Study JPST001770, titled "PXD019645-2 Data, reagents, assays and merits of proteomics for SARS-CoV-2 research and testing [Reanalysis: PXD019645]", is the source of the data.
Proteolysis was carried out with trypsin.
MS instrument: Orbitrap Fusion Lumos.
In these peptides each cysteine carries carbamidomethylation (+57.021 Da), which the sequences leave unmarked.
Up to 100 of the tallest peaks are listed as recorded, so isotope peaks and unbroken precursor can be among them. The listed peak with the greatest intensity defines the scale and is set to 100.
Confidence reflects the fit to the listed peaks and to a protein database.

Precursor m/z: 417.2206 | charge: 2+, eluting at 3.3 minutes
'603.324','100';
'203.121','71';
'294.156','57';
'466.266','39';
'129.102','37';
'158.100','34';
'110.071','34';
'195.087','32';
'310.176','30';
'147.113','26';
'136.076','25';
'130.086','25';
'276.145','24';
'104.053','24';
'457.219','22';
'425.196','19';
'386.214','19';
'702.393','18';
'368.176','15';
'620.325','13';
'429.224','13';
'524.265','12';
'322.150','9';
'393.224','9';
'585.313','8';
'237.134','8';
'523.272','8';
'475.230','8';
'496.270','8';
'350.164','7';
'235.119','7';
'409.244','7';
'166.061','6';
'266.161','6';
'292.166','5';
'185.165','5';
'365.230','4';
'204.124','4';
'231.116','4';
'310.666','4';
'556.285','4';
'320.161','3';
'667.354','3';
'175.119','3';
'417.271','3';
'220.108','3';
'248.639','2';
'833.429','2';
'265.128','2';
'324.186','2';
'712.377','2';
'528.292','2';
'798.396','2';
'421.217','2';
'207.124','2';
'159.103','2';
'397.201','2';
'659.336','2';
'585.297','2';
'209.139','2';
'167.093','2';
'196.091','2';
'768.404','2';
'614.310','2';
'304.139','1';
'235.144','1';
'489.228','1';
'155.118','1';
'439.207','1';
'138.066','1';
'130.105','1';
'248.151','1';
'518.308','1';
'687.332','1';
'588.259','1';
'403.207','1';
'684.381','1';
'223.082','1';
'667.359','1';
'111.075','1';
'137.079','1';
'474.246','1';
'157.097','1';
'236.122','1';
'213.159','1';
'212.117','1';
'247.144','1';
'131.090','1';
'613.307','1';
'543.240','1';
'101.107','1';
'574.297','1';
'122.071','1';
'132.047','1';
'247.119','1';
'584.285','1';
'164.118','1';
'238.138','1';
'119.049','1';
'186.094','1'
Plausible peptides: {"MVHGVYK": 0.99}
Modified residues: none
Elemental formula: C38H60N10O9S
Calculated monoisotopic mass: 832.4265 Da
Precursor mass error: +0.1 ppm
Bond coverage: 6 of 6
Fragment matches:
101.11  Imm-K
104.05  Imm-M
110.07  Imm-H
111.08  Imm-H isotope
129.10  y1-18
130.09  y1-17
130.11  y1-18 isotope
131.09  y1-17 isotope
136.08  Imm-Y
137.08  Imm-Y isotope
147.11  y1
157.10  internal-GV
167.09  internal-HG-28
195.09  internal-HG
196.09  internal-HG isotope
203.12  a2
204.12  a2 isotope
209.14  internal-VH-28
231.12  b2
237.13  internal-VH
238.14  internal-VH isotope
292.17  y2-18
294.16  internal-VHG
310.18  y2
320.16  internal-GVY
350.16  b3-18
368.18  b3
393.22  internal-VHGV
397.20  a4
409.24  y3
425.20  b4
457.22  internal-HGVY
466.27  y4
496.27  a5
524.27  b5
603.32  y5
659.34  a6
687.33  b6
702.39  y6
833.43  parent